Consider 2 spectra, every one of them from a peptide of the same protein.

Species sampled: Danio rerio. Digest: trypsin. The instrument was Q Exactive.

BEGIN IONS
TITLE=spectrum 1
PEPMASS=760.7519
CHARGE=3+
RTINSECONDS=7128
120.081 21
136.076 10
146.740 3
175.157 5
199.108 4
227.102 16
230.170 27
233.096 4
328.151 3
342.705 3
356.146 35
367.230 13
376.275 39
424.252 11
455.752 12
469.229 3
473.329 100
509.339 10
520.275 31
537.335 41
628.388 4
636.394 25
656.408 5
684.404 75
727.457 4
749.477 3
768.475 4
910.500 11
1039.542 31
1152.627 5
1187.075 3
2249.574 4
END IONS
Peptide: [+229.1629]-HGIFPEEIFTMLYPK[+229.1629], probability 99%
Labelled peaks:
473.329	y2
684.404	b4
537.335	b3
376.275	y1
356.146	int PEE
520.275	b7++
1039.542	b7
230.170	tag ion
636.394	y3
120.081	immonium F
227.102	int PE
367.230	b1
455.752	b6++
910.500	b6
424.252	b2
509.339	a3
136.076	immonium Y
1152.627	b8
656.408	a4
199.108	int PE-CO
233.096	int TM
749.477	y4
342.705	b4++
469.229	int PEEI

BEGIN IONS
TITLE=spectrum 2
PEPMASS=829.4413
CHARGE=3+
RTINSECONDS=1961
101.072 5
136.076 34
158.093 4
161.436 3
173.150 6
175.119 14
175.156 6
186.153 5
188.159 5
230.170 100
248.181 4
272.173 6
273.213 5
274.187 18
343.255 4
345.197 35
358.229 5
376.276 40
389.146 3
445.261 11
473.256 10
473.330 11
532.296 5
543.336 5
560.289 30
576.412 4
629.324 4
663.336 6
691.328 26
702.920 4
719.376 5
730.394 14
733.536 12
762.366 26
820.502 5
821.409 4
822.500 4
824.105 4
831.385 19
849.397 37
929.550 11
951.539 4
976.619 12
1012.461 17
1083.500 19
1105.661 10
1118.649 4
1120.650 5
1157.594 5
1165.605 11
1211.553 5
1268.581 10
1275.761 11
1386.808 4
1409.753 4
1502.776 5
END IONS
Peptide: [+229.1629]-DQSMASYAQGIENEK[+229.1629]K[+229.1629], probability 99%
Labelled peaks:
230.170	tag ion
376.276	y1
849.397	b6
345.197	b1
136.076	immonium Y
560.289	b3
762.366	b5
691.328	b4
1083.500	b8
831.385	b6-H2O
1012.461	b7
730.394	int ENEK[+229.1629]
733.536	y2
976.619	y4
445.261	a2
1275.761	y7
473.256	b2
1105.661	y5
1268.581	b10
663.336	a4
532.296	a3
1211.553	b9
101.072	immonium Q
1386.808	y8-NH3

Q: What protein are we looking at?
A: ATP synthase subunit b (atp5pb, Q5XJJ3).

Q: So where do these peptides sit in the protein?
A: HGIFPEEIFTMLYPK (52-66), DQSMASYAQGIENEKK (136-151).

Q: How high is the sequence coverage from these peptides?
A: 12% (31 of 252 residues).